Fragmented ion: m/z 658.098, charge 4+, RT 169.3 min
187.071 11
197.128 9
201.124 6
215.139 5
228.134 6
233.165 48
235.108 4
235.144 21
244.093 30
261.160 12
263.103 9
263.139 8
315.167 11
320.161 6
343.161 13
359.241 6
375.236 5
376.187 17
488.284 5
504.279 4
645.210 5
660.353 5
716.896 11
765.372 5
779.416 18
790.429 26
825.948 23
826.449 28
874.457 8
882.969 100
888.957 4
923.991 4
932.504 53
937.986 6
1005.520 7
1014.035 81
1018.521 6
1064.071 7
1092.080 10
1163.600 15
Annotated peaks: 187.071 internal DA, 228.134 internal AGV, 233.165 a2, 235.108 internal FD-28, 235.144 internal VY-28, 244.093 internal DAG, 261.160 b2, 263.103 internal FD, 263.139 internal VY, 320.161 internal GVY, 343.161 internal DAGV, 359.241 y3, 376.187 b3, 488.284 y4, 660.353 y12^2, 716.896 y13^2, 779.416 y7, 790.429 y14^2, 825.948 y15^2, 826.449 y15^2 M+1, 874.457 y16-17^2, 882.969 y16^2, 923.991 y17-17^2, 932.504 y17^2, 1005.520 y18-17^2, 1014.035 y18^2, 1092.080 y20^2, 1163.600 y11
Rank 1: LFDAGVYVNAFIRPGVMPGHEALR
Confidence in the match: 99%
PTMs: none
Matched intensity: 89%
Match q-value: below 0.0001
Precursor neutral mass: 2628.363 Da
Order taken from the database: L1-F2, G5-V6, P14-M17, P18-H20, A22-R24

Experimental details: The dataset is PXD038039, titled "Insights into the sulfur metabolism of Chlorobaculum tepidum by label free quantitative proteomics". The biological material was derived from Chlorobaculum tepidum TLS. Recorded for this sample: material: whole cell lysate; time: 20 hours post incubation. Protease used: trypsin. For these spectra the fragmentation method was HCD.